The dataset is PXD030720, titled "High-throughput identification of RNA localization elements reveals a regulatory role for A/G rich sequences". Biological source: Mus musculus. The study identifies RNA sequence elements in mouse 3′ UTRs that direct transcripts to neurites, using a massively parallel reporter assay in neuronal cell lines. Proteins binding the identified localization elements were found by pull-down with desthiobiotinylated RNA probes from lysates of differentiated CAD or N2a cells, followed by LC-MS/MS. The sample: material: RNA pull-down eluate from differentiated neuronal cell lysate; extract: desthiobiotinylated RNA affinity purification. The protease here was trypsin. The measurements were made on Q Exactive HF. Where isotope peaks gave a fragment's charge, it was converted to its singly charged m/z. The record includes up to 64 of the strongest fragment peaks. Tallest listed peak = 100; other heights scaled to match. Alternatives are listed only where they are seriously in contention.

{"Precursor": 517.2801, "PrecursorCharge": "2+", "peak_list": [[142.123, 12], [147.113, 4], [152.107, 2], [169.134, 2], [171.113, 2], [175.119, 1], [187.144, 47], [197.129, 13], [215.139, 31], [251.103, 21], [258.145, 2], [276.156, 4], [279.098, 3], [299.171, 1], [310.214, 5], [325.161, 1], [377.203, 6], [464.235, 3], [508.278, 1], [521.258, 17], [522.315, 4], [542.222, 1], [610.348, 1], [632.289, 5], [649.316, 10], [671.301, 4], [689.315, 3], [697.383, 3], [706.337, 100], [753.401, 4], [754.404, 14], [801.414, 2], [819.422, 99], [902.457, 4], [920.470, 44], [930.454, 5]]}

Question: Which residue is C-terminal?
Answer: Lysine, K.

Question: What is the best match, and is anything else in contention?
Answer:
1. ITIGQGSTEK	99%

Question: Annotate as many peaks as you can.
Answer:
| m/z | ion |
|---|---|
| 147.113 | y1+ |
| 171.113 | int(IG) |
| 187.144 | a2+ |
| 197.129 | b2-H2O+ |
| 215.139 | b2+ |
| 258.145 | y2-H2O+ |
| 276.156 | y2+ |
| 299.171 | int(IGQ) |
| 310.214 | b3-H2O+ |
| 325.161 | y6++ |
| 377.203 | y3+ |
| 464.235 | y4+ |
| 508.278 | p-H2O++ |
| 521.258 | y5+ |
| 632.289 | y6-NH3+ |
| 649.316 | y6+ |
| 689.315 | y7-NH3+ |
| 706.337 | y7+ |
| 801.414 | y8-H2O+ |
| 819.422 | y8+ |
| 902.457 | y9-H2O+ |
| 920.470 | y9+ |

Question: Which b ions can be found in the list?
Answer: b2.

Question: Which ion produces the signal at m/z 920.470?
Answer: m/z: 920.470 | Ion: y9+ | Description: the last 9 residues (TIGQGSTEK), charge 1+

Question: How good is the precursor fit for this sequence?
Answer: The calculated value is m/z 517.2798, and the resulting error is +0.5 ppm.

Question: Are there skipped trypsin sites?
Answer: Zero missed sites.